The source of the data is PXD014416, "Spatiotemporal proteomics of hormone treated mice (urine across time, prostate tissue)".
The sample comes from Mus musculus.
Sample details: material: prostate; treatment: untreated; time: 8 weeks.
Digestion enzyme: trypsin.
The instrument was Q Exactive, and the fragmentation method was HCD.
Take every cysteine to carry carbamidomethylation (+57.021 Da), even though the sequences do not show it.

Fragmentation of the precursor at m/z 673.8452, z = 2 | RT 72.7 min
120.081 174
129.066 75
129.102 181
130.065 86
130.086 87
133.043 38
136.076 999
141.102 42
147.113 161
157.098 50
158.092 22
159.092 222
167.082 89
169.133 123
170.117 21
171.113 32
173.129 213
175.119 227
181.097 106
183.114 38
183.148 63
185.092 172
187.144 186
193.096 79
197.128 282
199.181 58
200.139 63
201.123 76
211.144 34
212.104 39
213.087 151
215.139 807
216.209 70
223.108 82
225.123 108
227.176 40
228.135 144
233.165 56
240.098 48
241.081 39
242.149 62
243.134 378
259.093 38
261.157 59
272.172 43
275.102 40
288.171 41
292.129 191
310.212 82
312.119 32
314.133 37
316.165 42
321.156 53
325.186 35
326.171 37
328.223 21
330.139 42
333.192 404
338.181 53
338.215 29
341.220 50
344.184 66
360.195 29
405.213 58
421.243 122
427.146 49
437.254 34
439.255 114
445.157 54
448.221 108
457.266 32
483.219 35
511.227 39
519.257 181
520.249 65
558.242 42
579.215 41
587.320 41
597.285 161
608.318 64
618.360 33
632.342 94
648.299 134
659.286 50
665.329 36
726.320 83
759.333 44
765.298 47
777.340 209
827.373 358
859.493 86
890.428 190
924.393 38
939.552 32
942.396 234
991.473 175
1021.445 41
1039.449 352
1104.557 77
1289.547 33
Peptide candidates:
  ELLTLEEADWK | very strong, 99%
Modifications: none
Formula: C61H95N13O21
Error: -0.5 ppm
Explained intensity: 35%
Bond coverage: 9 of 10
Neutral mass: 1345.676 Da
Residues the ladder does not order: E1-L2
What each peak is:
ion	m/z
a2	215.139
y2	333.192
b2	243.134
immonium W	159.092
y6	777.340
y7	890.428
y4	519.257
y1-H2O	129.102
y8	991.473
y1	147.113
y5	648.299
b4-H2O	439.255
y3	448.221
b2-H2O	225.123
y1-NH3	130.086
y9	1104.557
internal-TLE	344.184
internal-EEAD	445.157
y6-H2O	759.333
y2-NH3	316.165
internal-TLE-H2O	326.171
parent-NH3^2	665.329
b4	457.266
a3	328.223
Likely co-fragmented peptide: YQLNLPSYPDTECVYR (3+), giving y1 175.119, b2 292.129, y2 338.181, b3 405.213, y3 437.254, y4 597.285, b5 632.342, y5 726.320, y6 827.373, y7 942.396, y8 1039.449, y10 1289.547